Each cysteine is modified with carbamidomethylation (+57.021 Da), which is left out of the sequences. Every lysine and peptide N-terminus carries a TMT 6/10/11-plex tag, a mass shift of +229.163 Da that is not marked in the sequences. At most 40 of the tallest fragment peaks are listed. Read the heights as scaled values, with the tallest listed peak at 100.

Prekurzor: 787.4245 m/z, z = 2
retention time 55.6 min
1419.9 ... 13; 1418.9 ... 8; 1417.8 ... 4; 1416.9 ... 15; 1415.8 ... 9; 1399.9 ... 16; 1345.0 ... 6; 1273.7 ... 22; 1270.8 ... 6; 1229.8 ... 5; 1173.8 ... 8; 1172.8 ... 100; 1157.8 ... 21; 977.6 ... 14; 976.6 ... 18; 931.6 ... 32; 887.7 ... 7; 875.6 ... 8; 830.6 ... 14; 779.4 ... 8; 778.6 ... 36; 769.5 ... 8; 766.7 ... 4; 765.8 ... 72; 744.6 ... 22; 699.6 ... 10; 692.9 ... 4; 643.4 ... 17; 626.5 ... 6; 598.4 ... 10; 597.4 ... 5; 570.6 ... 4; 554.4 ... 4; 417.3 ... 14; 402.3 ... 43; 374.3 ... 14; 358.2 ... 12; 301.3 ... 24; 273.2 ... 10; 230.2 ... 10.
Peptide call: ATPVTMTPEIER - 99%
Chemical formula: C65[13C]4H117N16[15N]O22S
Calculated monoisotopic mass: 1572.8384 Da
Error: -2.5 ppm
Cleavages seen: 9 of 11
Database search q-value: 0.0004
Organism: Mus musculus
Order taken from the database: P3-V4, P8-E9
Fragment annotation:
| m/z | ion |
|---|---|
| 273.2 | a1 |
| 301.3 | b1 |
| 374.3 | a2 |
| 402.3 | b2 |
| 417.3 | y3 |
| 570.6 | a4 |
| 598.4 | b4 |
| 626.5 | y5-NH3 |
| 643.4 | y5 |
| 699.6 | b5 |
| 744.6 | y6 |
| 778.6 | precursor-H2O²⁺ |
| 830.6 | b6 |
| 875.6 | y7 |
| 931.6 | b7 |
| 976.6 | y8 |
| 977.6 | y8 iso1 |
| 1157.8 | b9 |
| 1172.8 | y10 |
| 1173.8 | y10 iso1 |
| 1270.8 | b10 |
| 1273.7 | y11 |
| 1399.9 | b11 |

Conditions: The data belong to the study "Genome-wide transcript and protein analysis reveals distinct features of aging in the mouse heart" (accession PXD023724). The sample is from Mus musculus. The sample: strain: Diversity Outbred; material: heart; mixed in run: 10 mice of ages 6, 12 and 18 months, both sexes. Digested with trypsin. Precursors were fragmented using CID; instrument: Orbitrap Fusion. Fragments were measured at unit resolution, so match them within 0.5 m/z.